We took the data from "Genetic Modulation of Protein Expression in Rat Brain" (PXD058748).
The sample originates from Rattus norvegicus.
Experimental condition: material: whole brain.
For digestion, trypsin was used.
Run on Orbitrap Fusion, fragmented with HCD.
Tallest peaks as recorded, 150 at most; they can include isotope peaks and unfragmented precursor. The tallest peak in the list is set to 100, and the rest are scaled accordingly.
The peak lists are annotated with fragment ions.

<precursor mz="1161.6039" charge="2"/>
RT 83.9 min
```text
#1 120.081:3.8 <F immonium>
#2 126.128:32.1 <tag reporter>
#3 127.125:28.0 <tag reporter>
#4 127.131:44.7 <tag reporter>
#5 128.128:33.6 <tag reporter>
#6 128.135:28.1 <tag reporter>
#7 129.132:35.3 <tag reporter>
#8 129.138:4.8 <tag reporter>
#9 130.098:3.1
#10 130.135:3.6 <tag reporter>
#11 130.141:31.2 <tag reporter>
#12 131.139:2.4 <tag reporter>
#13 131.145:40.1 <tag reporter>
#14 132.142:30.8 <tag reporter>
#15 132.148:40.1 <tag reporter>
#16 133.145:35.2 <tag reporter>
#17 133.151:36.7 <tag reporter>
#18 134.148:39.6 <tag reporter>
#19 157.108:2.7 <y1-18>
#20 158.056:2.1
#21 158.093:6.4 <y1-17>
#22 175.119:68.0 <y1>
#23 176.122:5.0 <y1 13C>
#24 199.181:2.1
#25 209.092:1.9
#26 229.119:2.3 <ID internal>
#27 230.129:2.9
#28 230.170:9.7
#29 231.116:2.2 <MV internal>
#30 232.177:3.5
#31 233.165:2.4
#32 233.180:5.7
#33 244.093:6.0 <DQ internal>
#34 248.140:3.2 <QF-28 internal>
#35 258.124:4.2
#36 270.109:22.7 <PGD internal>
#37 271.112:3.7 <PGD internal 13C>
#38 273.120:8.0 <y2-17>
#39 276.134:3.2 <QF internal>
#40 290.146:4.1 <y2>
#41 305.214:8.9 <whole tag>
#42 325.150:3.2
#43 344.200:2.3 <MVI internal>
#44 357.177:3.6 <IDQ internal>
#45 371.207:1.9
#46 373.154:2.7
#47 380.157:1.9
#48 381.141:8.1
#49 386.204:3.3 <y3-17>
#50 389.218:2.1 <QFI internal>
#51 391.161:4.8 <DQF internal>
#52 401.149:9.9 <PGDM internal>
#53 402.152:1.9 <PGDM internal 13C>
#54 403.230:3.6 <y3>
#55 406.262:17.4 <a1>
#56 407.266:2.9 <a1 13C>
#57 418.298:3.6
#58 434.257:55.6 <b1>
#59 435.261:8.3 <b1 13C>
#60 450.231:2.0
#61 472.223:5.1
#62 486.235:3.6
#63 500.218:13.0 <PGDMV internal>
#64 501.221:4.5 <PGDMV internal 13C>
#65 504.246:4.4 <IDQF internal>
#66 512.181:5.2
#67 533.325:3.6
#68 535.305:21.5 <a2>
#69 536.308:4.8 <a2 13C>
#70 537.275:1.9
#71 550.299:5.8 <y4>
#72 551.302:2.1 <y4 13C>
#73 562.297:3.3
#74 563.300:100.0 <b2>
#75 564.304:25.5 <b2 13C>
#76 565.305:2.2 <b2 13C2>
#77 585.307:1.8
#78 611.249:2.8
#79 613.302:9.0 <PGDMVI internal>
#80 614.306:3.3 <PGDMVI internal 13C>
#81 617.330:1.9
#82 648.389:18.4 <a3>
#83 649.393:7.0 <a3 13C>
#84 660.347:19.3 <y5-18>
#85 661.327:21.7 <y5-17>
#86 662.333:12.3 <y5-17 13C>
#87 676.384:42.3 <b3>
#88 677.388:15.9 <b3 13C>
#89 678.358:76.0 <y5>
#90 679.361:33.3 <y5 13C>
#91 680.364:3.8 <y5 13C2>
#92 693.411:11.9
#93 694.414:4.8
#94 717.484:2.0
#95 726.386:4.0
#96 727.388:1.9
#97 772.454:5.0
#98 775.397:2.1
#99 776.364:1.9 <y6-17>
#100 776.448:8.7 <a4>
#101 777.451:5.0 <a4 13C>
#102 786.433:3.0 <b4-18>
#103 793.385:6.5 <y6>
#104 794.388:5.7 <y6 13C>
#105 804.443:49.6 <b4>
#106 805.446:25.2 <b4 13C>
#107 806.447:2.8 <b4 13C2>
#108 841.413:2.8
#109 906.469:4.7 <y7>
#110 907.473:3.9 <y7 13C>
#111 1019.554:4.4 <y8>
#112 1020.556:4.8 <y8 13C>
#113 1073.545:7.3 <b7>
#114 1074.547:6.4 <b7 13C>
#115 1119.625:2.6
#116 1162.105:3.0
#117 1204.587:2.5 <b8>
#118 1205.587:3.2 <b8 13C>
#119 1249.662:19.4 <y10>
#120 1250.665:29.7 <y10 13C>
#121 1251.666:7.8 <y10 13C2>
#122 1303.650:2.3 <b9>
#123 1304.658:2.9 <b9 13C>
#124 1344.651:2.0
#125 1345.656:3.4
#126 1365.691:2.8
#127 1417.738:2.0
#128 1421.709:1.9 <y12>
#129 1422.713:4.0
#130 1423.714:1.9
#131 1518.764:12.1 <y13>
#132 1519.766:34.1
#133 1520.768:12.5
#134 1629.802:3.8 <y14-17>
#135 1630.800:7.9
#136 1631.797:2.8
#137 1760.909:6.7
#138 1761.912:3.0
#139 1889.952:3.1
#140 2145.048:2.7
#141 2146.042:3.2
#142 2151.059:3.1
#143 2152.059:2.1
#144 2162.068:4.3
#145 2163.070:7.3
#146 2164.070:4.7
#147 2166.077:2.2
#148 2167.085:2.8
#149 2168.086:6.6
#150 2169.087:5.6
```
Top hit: [TMTpro]-EEIQPGDMVIIDQFIDR
P(correct): 99%
Competing matches: -
PTMs: a TMTpro tag on the N-terminus; Formula: C96[13C]7H165N23[15N]2O33S; Monoisotopic mass: 2321.1898 Da; Error: +1.5 ppm; Explained intensity: 84%; Bonds covered: 15 of 16; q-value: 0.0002; From protein: S-methyl-5'-thioadenosine phosphorylase (Mtap, A0A0G2K583); Taxon: Rattus norvegicus